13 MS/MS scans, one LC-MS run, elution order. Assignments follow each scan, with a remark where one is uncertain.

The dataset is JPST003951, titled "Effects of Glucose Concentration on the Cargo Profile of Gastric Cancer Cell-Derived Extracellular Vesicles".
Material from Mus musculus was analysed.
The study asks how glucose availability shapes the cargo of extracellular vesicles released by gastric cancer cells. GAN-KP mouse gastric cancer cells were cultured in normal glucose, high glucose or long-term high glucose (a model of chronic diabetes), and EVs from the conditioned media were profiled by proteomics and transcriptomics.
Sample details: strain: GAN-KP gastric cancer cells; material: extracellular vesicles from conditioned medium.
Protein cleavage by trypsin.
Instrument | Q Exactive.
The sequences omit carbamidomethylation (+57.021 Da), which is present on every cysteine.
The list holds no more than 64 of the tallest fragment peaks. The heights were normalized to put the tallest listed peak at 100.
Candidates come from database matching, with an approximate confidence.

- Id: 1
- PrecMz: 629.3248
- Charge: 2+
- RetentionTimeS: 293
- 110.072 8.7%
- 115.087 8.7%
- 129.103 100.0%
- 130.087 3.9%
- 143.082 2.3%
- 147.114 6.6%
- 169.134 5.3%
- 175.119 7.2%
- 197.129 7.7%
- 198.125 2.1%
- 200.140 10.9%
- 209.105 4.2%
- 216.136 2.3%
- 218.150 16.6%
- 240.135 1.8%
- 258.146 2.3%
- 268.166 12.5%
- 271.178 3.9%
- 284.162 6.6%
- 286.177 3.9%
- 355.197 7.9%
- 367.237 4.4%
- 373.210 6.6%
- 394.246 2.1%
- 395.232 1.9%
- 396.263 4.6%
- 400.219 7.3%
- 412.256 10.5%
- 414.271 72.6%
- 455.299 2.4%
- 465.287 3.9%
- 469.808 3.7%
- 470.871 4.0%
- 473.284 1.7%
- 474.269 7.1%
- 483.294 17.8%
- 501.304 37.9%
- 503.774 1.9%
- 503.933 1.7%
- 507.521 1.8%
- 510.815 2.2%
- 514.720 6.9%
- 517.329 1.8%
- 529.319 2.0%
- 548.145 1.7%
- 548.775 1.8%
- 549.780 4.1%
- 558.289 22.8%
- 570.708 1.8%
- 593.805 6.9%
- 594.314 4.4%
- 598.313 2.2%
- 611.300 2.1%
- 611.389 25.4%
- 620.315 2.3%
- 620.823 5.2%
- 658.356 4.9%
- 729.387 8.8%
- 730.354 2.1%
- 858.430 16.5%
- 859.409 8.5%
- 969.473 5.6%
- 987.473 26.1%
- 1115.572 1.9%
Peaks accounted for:
mz,ion
147.114,y1+ +K
373.210,y3+ +PE
529.319,y4+ +R
658.356,y5+ +E
729.387,y6+ +A
858.430,y7+ +E
987.473,y8+ +E
1115.572,y9+ +K
558.289,y9++
593.805,y10++ +A
143.082,b2+ +AA
271.178,b3+ +K
400.219,b4+ +E
129.103,y1-H2O+
130.087,y1-NH3+
258.146,y2-H2O+
355.197,y3-H2O+
969.473,y8-H2O+
549.780,y9-NH3++
115.087,a2+
620.315,parent-H2O++
620.823,parent-NH3++
Proposed sequence: AAKEEAERPEK (99%)
Monoisotopic mass: 1256.6361 Da; Error: -0.8 ppm; Cleavages seen: 9 of 10; Protein: Glucosidase 2 subunit beta (Prkcsh, O08795); Location: 178-188; Organism: Mus musculus; Order not fixed by the main ion series: P9-E10

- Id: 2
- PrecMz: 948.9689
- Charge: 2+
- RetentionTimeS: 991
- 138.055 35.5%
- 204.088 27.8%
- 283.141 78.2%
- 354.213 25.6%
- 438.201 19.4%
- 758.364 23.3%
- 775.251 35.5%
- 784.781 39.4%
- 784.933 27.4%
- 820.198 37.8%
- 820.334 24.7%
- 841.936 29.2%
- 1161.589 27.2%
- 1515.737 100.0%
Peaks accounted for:
mz,ion
1161.589,y12+
1515.737,y16+
758.364,y16++
283.141,b3+ +GPQ
Proposed sequence: GPQVPAGEPTQEASGATATK (60%); something else (40%)

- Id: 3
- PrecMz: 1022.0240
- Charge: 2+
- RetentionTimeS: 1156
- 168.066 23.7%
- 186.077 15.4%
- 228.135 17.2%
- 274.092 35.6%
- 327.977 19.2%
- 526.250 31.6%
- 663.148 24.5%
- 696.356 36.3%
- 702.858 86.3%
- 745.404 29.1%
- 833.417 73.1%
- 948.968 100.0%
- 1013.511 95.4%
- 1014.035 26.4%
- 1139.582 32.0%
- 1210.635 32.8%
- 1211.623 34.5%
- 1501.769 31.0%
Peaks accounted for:
mz,ion
526.250,y4+
696.356,y6+ +GL
833.417,y7+ +H
228.135,b2+ +NL
1139.582,b10+
1210.635,b11+ +A
702.858,b13++ +HG
948.968,b17++
1013.511,parent-NH3++
Proposed sequence: NLASRPYSLHAHGLSYEK (90%)
Monoisotopic mass: 2042.0334 Da; Error: +0.0 ppm; Cleavages seen: 7 of 17; Protein: Coagulation factor V (F5, O88783); Location: 1622-1639; Organism: Mus musculus; Order not fixed by the main ion series: N1-L2, A3-H10, S15-E17

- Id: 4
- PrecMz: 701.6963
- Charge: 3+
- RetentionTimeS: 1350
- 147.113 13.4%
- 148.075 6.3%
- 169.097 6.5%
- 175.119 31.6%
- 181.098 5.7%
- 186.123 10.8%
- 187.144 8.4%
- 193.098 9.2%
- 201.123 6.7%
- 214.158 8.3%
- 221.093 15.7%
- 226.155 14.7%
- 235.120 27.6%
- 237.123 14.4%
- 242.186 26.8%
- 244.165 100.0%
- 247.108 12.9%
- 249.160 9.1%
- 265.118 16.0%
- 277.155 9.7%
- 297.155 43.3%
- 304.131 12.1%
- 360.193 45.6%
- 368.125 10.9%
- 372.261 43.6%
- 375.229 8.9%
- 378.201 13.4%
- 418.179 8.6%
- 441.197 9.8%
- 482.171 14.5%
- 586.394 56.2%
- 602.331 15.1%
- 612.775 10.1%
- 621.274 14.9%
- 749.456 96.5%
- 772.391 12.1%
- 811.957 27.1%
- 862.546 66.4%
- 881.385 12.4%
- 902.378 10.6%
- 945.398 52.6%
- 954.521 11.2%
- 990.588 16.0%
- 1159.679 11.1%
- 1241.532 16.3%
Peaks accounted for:
mz,ion
147.113,y1+ +K
244.165,y2+ +P
372.261,y3+ +K
586.394,y5+ +TL
749.456,y6+ +Y
375.229,y6++
862.546,y7+ +L
990.588,y8+ +Q
221.093,b2+ +YG
368.125,b3+ +M(ox)
482.171,b4+ +N
945.398,b8+
1241.532,b11+ +PAQ
621.274,b11++
226.155,y2-H2O+
304.131,b3-CH4SO+
881.385,b8-CH4SO+
193.098,a2+
169.097,PA internal
235.120,PH internal
237.123,YT-CO internal
242.186,LK internal
247.108,YT-H2O internal
249.160,LY-CO internal
265.118,YT internal
277.155,LY internal
297.155,PAQ internal
360.193,LYT-H2O internal
378.201,LYT internal
Proposed sequence: YGM(ox)NPHQTPAQLYTLKPK (99%)
Monoisotopic mass: 2102.0619 Da; Error: +2.5 ppm; Cleavages seen: 11 of 17; Protein: Bifunctional purine biosynthesis protein ATIC (Atic, Q9CWJ9); Location: 208-225; Organism: Mus musculus; Order not fixed by the main ion series: Y1-G2, P5-T8, P9-A10, T14-L15

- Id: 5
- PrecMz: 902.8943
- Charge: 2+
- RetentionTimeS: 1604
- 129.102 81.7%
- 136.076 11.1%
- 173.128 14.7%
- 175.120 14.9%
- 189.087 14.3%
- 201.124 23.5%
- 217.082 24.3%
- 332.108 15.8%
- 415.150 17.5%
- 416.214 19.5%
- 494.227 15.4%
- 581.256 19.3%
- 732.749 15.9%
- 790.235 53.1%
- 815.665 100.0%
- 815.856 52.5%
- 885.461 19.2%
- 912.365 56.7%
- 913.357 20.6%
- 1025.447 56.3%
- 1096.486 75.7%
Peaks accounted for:
mz,ion
494.227,y4+
581.256,y5+ +S
912.365,y8+ +DSE
1025.447,y9+ +L
1096.486,y10+ +A
201.124,b2+ +IS
129.102,y1-H2O+
173.128,a2+
332.108,SED internal
136.076,imm(Y)
Proposed sequence: ISEDTYALDSESSMEK (90%)
Monoisotopic mass: 1803.7720 Da; Error: +1.1 ppm; Cleavages seen: 6 of 15; Protein: Pescadillo homolog (Pes1, Q9EQ61); Location: 260-275; Organism: Mus musculus; Order not fixed by the main ion series: I1-S2, E3-Y6, D9-E11, S13-K16

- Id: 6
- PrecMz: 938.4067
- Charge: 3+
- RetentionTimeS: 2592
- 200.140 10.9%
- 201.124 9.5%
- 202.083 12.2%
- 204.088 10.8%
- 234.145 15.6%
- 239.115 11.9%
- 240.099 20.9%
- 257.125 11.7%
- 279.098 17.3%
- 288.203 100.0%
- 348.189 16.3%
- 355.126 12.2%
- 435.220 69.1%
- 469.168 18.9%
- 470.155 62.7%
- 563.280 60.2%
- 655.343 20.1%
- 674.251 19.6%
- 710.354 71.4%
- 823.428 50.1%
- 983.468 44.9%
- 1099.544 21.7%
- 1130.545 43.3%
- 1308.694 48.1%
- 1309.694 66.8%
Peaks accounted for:
mz,ion
234.145,y2+ +SK
348.189,y3+ +N
435.220,y4+ +S
563.280,y5+ +Q
710.354,y6+ +F
823.428,y7+ +L
983.468,y8+ +C
1130.545,y9+ +F
257.125,b2+ +QQ
239.115,b2-H2O+
240.099,b2-NH3+
355.126,b3-NH3+
469.168,b4-H2O+
470.155,b4-NH3+
674.251,b6-NH3+
201.124,VT internal
202.083,SN internal
Proposed sequence: QQDDFGKSVTDCTSNFCLFQSNSK (90%)
Monoisotopic mass: 2812.2069 Da; Error: -3.1 ppm; Cleavages seen: 9 of 23; Protein: Serotransferrin (TF, Q29443); Location: 630-653; Organism: Bos taurus; Order not fixed by the main ion series: D3-N15, S23-K24

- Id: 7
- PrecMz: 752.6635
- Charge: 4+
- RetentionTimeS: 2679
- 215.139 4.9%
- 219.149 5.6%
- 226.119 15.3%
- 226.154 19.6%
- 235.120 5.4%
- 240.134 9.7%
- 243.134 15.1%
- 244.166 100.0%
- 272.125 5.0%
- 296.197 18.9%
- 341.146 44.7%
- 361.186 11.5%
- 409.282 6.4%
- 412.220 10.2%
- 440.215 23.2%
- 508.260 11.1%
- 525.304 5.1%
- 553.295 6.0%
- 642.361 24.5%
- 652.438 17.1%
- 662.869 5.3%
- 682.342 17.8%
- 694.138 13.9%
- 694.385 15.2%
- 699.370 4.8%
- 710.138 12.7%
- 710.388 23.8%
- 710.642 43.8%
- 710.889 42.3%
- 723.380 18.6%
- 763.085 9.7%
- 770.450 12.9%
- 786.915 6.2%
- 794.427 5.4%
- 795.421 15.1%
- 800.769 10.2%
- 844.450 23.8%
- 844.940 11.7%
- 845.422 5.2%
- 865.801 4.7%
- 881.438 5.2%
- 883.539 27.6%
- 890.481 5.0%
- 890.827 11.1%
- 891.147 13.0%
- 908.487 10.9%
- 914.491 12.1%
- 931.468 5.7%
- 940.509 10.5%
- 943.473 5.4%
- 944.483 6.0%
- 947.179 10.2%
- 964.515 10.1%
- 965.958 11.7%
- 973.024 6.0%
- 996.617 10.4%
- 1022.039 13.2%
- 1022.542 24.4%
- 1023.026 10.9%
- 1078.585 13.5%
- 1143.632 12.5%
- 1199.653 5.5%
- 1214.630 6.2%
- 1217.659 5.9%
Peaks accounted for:
mz,ion
244.166,y2+ +PK
652.438,y6+
662.869,y13++
844.450,y16++ +PHE
908.487,y17++ +K
1022.039,y19++ +VQ
1078.585,y20++ +L
1199.653,y22++ +LE
890.481,y25+++ +GDV
710.138,y27++++ +PA
226.154,y2-H2O+
786.915,y15-H2O++
226.119,PAG internal
272.125,GDV internal
296.197,PVV internal
341.146,PAGD internal
409.282,PVVI internal
440.215,PAGDV internal
553.295,PAGDVL internal
710.388,y27++++ M+1
710.642,y27++++ M+2
710.889,y27++++ M+3
1022.542,y19++ M+1
Proposed sequence: GLPAGDVLELVQKPHEGPGEM(ox)GKPVVIPK (90%)
Monoisotopic mass: 3006.6212 Da; Error: +1.2 ppm; Cleavages seen: 10 of 28; Protein: Polypeptide N-acetylgalactosaminyltransferase 1 (Galnt1, O08912); Location: 41-69; Organism: Mus musculus; Order not fixed by the main ion series: G1-L2, P3-A4, G5-V7, L8-E9, V11-Q12, P14-E16, G17-K23, P24-I27, P28-K29

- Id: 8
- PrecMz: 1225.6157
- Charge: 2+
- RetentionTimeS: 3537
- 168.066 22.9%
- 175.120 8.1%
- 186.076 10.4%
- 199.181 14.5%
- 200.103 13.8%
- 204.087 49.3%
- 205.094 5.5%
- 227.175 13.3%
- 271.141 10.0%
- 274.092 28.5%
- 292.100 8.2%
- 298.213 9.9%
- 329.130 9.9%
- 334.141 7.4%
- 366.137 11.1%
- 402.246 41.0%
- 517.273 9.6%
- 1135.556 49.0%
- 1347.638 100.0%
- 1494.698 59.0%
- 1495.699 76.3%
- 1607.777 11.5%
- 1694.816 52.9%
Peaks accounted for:
mz,ion
175.120,y1+ +R
402.246,y3+ +NI
517.273,y4+ +D
1135.556,y10+
1347.638,y12+ +PD
1494.698,y13+ +F
1607.777,y14+ +I
1694.816,y15+ +S
227.175,b2+ +LI
298.213,b3+ +A
199.181,a2+
200.103,AQ internal
271.141,AQA internal
1495.699,y13+ M+1
Proposed sequence: LIAQACVSIFPDSGNFNVDNIR (90%)
Monoisotopic mass: 2449.2060 Da; Error: +4.4 ppm; Cleavages seen: 10 of 21; Protein: T-complex protein 1 subunit theta (Cct8, P42932); Location: 182-203; Organism: Mus musculus; Order not fixed by the main ion series: Q4-V7, P11-D12, S13-V18, N20-I21

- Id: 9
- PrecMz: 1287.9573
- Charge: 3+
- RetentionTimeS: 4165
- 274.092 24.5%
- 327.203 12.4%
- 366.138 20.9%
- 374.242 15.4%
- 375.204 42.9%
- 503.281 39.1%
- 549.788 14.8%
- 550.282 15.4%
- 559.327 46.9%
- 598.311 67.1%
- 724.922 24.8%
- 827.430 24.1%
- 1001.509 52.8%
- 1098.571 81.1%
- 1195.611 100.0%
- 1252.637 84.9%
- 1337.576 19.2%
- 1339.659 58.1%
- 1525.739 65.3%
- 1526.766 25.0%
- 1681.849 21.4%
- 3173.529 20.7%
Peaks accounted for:
mz,ion
374.242,y3+ +LNK
503.281,y4+ +E
1001.509,y8+
1098.571,y9+ +P
549.788,y9++
1195.611,y10+ +P
598.311,y10++
1252.637,y11+ +G
1339.659,y12+ +S
1525.739,y13+ +W
1681.849,y15+ +GV
559.327,b5+
827.430,b8-NH3+
327.203,NLV internal
375.204,LFN internal
Proposed sequence: ALFNLVGEPSLYCTSNDGEIGVWSGPPPQCIELNK (90%)
Monoisotopic mass: 3860.8390 Da; Error: +2.9 ppm; Cleavages seen: 10 of 34; Protein: Complement component receptor 1-like protein (Cr1l, Q64735); Location: 245-279; Organism: Mus musculus; Order not fixed by the main ion series: A1-L5, V6-I20, G21-V22, P28-I31, L33-K35

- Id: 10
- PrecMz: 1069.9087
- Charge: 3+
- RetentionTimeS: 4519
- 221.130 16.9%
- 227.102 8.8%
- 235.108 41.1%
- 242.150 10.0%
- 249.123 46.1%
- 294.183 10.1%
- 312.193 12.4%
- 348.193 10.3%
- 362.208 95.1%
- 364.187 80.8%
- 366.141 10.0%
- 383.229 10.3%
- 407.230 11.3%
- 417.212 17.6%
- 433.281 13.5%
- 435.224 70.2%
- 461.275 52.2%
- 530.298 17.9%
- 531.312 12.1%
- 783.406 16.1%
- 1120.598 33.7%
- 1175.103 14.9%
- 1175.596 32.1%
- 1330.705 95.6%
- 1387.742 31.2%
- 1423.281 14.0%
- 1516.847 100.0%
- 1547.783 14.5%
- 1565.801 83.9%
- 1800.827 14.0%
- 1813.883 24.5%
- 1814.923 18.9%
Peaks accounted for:
mz,ion
1120.598,y9+
1516.847,y13+
1175.103,y20++
1330.705,y23++ +PTI
364.187,b3+ +TVY
435.224,b4+ +A
417.212,b4-H2O+
530.298,b5-H2O+
407.230,a4+
235.108,YA internal
294.183,LPT-H2O internal
312.193,LPT internal
348.193,YAL internal
383.229,ALPT internal
1175.596,y20++ M+1
Proposed sequence: TVYALPTIAFAFVCHPSVLPIYSELKDR (60%); something else (40%)

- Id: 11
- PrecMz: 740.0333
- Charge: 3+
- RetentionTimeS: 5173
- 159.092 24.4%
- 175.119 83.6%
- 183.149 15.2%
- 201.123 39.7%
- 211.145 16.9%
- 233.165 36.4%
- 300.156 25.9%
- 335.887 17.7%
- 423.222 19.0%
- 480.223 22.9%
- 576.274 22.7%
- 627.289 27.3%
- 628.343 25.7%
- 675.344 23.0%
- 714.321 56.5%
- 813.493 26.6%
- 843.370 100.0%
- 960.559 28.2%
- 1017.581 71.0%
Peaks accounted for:
mz,ion
175.119,y1+ +R
480.223,y4+ +SSM
627.289,y5+ +F
714.321,y6+ +S
843.370,y7+ +E
576.274,b5+
675.344,b6+ +V
233.165,a2+
183.149,PL-CO internal
211.145,PL internal
300.156,LEG internal
Proposed sequence: FLEGEVPLETFLESFSSMR (90%)
Monoisotopic mass: 2217.0664 Da; Error: +5.3 ppm; Cleavages seen: 7 of 18; Protein: Vacuolar protein sorting-associated protein 37C (Vps37c, Q8R105); Location: 122-140; Organism: Mus musculus; Order not fixed by the main ion series: F1-E5, P7-L12, S16-M18

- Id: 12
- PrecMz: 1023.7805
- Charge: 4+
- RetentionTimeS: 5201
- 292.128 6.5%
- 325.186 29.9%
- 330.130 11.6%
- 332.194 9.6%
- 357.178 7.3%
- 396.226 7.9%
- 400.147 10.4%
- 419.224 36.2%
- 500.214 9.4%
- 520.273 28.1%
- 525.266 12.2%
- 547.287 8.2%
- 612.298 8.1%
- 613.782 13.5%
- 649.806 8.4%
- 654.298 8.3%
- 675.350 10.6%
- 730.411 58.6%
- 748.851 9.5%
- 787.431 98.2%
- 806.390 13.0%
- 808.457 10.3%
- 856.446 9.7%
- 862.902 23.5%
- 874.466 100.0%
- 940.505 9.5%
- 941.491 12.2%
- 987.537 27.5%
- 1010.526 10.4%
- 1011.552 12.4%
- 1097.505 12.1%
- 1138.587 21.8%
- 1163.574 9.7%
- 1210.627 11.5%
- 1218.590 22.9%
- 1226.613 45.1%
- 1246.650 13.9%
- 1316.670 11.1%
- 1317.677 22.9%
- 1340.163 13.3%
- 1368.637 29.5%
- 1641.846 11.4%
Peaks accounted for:
mz,ion
332.194,y3+ +ANK
419.224,y4+ +S
520.273,y5+ +T
730.411,y7+ +PL
787.431,y8+ +G
874.466,y9+ +S
987.537,y10+ +I
1316.670,y13+ +AEE
547.287,b5+
675.350,b6+ +Q
806.390,b7+ +M
1097.505,b9+ +YQ
613.782,b10++ +E
1368.637,b12+ +AA
748.851,b13++ +Q
862.902,b15++ +LD
1226.613,b21++
856.446,y9-H2O+
292.128,YQ internal
325.186,PQV internal
330.130,AEE internal
357.178,QLD internal
396.226,PQVA internal
525.266,PQVAE internal
Proposed sequence: KAEAFQMYQEAAQLDMLLEKLPQVAEEISGPLTSANK (90%)
Monoisotopic mass: 4091.0595 Da; Error: +8.1 ppm; Cleavages seen: 17 of 36; Protein: Flotillin-1 (Flot1, O08917); Location: 341-377; Organism: Mus musculus; Order not fixed by the main ion series: K1-F5, Y8-Q9, L14-D15, M16-L21, P22-V24, A25-E27, P31-L32, A35-K37

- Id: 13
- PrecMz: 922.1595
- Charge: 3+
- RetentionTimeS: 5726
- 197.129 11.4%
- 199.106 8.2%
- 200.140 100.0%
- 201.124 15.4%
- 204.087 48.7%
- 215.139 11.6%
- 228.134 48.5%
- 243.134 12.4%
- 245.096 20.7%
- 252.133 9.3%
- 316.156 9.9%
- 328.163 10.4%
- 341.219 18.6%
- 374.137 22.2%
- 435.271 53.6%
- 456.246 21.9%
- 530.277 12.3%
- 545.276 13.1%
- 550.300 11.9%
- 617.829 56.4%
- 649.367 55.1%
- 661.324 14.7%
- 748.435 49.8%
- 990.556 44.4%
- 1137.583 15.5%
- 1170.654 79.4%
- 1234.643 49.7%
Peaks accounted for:
mz,ion
435.271,y3+ +IFR
550.300,y4+ +D
649.367,y5+ +V
748.435,y6+ +V
990.556,y8+ +EI
1234.643,y10+ +PM(ox)
617.829,y10++
228.134,b2+ +NI
341.219,b3+ +L
456.246,b4+ +D
1170.654,y10-CH4SO+
200.140,a2+
197.129,LT-H2O internal
199.106,TP internal
201.124,LS internal
215.139,LT internal
243.134,EI internal
245.096,PM(ox) internal
374.137,PM(ox)E internal
Proposed sequence: NILDLSPFTVTDLTPM(ox)EIVVDIFR (90%)
Monoisotopic mass: 2763.4405 Da; Error: +5.9 ppm; Cleavages seen: 9 of 23; Protein: H(+)/Cl(-) exchange transporter 5 (Clcn5, Q9WVD4); Location: 751-774; Organism: Mus musculus; Order not fixed by the main ion series: N1-I2, L5-T14, P15-M16, E17-I18, I22-R24